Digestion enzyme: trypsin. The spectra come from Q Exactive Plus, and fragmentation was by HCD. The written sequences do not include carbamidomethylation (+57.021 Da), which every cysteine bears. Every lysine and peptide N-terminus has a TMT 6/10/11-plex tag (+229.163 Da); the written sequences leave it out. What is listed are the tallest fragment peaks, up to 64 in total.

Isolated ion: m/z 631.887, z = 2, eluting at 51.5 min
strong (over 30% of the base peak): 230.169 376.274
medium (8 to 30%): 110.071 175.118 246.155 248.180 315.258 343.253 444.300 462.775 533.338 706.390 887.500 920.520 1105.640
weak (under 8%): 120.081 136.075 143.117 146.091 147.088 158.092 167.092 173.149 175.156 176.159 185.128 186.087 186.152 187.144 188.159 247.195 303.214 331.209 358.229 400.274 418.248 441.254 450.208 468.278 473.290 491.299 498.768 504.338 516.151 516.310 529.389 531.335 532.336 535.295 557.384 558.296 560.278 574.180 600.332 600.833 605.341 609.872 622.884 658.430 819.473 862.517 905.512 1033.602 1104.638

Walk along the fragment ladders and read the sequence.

Precursor neutral mass is 1261.759 Da (m/z 631.887, charge state 2+).

y series read C-terminus first; origin at water plus a proton (19.018):
y1 376.274: +357.256 = K(+229.16)
y2 491.299: +115.025 = D
y3 605.341: +114.042 = N
y4 706.390: +101.049 = T
y5 819.473: +113.083 = L/I
y6 920.520: +101.047 = T
Gap from the last y ion to MH+: 342.25 = L/I with the terminal +229.16

The b-ion series, read from the N-terminus, with a start of 1.007 (one proton):
b1 343.253: +342.246 = L/I with the terminal +229.16
b2 444.300: +101.047 = T
b3 557.384: +113.084 = L/I
b4 658.430: +101.046 = T
b6 887.500: +229.070 = maybe D + N; order not shown
Mass difference, last b ion to MH+ minus H2O: 357.26 = K(+229.16)

So the match is ITITNDK, and its mass works out to 1261.765 Da. Note that the steps do not separate L from I.

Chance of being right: 0.99
Peak assignments:
230.169  tag ion
376.274  y1
343.253  b1
444.300  b2
315.258  a1
920.520  y6
706.390  y4
887.500  b6
557.384  b3
491.299  y2
605.341  y3
819.473  y5
529.389  a3
658.430  b4
622.884  precursor-H2O++
473.290  y2-H2O